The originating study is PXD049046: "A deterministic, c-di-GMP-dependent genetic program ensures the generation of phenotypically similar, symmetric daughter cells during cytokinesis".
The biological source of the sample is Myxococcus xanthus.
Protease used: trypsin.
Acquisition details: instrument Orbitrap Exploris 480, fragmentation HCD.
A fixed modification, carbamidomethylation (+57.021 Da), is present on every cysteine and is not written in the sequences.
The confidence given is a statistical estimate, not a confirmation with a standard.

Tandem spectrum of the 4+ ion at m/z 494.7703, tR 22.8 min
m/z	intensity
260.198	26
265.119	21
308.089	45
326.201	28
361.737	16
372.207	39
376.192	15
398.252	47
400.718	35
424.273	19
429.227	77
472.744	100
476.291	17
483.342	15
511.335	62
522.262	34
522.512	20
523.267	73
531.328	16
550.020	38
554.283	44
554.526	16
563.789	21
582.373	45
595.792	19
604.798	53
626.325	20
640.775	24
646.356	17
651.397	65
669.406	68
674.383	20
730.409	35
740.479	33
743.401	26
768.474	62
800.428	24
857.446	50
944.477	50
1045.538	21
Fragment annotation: 531.328 is y4, 646.356 is y5 +D, 743.401 is y6 +P, 372.207 is y6(2+), 800.428 is y7 +G, 400.718 is y7(2+), 857.446 is y8 +G, 429.227 is y8(2+), 944.477 is y9 +S, 472.744 is y9(2+), 1045.538 is y10 +T, 523.267 is y10(2+), 604.798 is y11(2+) +Y, 398.252 is b4, 511.335 is b5 +L, 582.373 is b6 +A, 669.406 is b7 +S, 768.474 is b8 +V, 595.792 is y11-H2O(2+), 651.397 is b7-H2O, 326.201 is b7-H2O(2+), 483.342 is a5, 740.479 is a8, 265.119 is int. YT
Candidate sequences:
1. RGLALASVYTSGGPDDLKR (99%)
Formula: C85H142N26O28
Theoretical neutral mass: 1975.0487 Da
Cleavages seen: 12 of 18
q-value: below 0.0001
Species: Myxococcus xanthus
Order not fixed by the main ion series: R1-A4, D16-R19